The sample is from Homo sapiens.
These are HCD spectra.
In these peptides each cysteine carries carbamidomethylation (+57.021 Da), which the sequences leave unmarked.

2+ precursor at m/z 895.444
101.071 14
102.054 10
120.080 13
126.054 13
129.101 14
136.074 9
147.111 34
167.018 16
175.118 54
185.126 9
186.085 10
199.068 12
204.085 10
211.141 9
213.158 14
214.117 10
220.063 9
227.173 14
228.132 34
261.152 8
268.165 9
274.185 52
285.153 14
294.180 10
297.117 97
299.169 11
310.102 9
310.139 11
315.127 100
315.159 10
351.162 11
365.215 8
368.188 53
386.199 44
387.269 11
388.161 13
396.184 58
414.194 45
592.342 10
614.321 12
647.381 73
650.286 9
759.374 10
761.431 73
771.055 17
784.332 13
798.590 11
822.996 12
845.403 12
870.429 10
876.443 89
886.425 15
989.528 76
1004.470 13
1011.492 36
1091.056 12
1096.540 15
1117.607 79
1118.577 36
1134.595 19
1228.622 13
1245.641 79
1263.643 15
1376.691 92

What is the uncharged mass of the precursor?
(m/z − 1.00728) × 2 = 1788.873 Da.

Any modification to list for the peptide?
No modification to report.

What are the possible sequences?
EANVMQQLDNPYIVR (confident)

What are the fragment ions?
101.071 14 Imm-Q
102.054 10 a1
120.080 13 ?
126.054 13 ?
129.101 14 ?
136.074 9 Imm-Y
147.111 34 ?
167.018 16 ?
175.118 54 y1
185.126 9 ?
186.085 10 int(AN)
199.068 12 ?
204.085 10 ?
211.141 9 ?
213.158 14 int(IV)
214.117 10 int(NV)
220.063 9 ?
227.173 14 ?
228.132 34 ?
261.152 8 ?
268.165 9 ?
274.185 52 y2
285.153 14 int(ANV)
294.180 10 ?
297.117 97 b3-H2O
299.169 11 ?
310.102 9 ?
310.139 11 ?
315.127 100 b3
315.159 10 ?
351.162 11 ?
365.215 8 ?
368.188 53 ?
386.199 44 a4
387.269 11 y3
388.161 13 int(MQQ)
396.184 58 b4-H2O
414.194 45 b4
592.342 10 ?
614.321 12 y10-H2O++
647.381 73 y5
650.286 9 ?
759.374 10 ?
761.431 73 y6
771.055 17 ?
784.332 13 b7-NH3
798.590 11 ?
822.996 12 ?
845.403 12 ?
870.429 10 ?
876.443 89 y7
886.425 15 p-H2O++
989.528 76 y8
1004.470 13 ?
1011.492 36 ?
1091.056 12 ?
1096.540 15 ?
1117.607 79 y9
1118.577 36 ?
1134.595 19 ?
1228.622 13 y10-NH3
1245.641 79 y10
1263.643 15 ?
1376.691 92 y11